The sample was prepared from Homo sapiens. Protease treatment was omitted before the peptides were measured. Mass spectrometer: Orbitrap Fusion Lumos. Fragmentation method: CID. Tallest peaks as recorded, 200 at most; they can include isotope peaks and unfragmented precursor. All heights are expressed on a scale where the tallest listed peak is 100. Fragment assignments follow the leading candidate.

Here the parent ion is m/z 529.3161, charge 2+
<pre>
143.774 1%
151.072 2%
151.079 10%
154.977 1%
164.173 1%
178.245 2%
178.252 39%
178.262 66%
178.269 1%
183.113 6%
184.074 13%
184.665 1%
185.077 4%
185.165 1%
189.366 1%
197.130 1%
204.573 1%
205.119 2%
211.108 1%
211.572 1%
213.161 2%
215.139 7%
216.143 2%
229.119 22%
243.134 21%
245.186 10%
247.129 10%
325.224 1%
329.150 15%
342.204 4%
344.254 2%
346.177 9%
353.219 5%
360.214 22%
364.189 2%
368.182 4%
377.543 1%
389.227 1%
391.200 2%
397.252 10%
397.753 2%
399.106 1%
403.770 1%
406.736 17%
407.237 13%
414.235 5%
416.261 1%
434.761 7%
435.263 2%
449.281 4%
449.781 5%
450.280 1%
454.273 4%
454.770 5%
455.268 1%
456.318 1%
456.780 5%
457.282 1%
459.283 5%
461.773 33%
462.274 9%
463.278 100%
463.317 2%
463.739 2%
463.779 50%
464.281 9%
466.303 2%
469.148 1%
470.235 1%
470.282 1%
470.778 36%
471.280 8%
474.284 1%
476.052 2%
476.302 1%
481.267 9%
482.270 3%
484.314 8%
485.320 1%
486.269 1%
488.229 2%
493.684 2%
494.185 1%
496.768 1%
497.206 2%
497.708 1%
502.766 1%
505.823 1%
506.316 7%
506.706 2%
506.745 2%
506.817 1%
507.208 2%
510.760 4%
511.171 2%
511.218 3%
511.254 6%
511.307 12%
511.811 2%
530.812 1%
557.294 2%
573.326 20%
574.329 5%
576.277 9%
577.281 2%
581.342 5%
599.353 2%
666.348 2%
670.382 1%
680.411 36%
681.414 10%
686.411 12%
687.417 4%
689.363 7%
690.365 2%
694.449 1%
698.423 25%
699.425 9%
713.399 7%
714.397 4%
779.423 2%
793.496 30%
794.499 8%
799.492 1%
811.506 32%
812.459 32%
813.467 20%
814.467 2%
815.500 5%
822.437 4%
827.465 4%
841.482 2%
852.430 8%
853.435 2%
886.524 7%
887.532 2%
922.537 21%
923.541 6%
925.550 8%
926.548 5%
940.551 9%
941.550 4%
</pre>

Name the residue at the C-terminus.
V (valine).

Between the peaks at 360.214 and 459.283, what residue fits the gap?
The step is 99.069; valine (V) has residue mass 99.068 and matches it.

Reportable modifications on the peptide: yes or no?
No reportable modification.

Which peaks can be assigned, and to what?
y2 +EV (247.13), y3 +L (360.21), y4 +V (459.28), y7 +SRI (815.50), b2 +EL (243.13), b4 +SR (486.27), b5 +I (599.35), b6 +V (698.42), b7 +L (811.51), b8 +E (940.55), b8^2 (470.78), y2-H2O (229.12), y3-H2O (342.20), b5-H2O (581.34), b6-H2O (680.41), b7-H2O (793.50), b7-H2O^2 (397.25), b8-H2O (922.54), b8-H2O^2 (461.77), a2 (215.14), a2 isotope (216.14), b7-H2O^2 isotope (397.75), b8-H2O^2 isotope (462.27), b8^2 isotope (471.28), b6-H2O isotope (681.41), b6 isotope (699.43), b7-H2O isotope (794.50), b8-H2O isotope (923.54), b8 isotope (941.55)

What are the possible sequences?
* ELSRIVLEV, 0.99

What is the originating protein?
F-box only protein 31 (FBXO31, Q5XUX0), residues 365 to 373.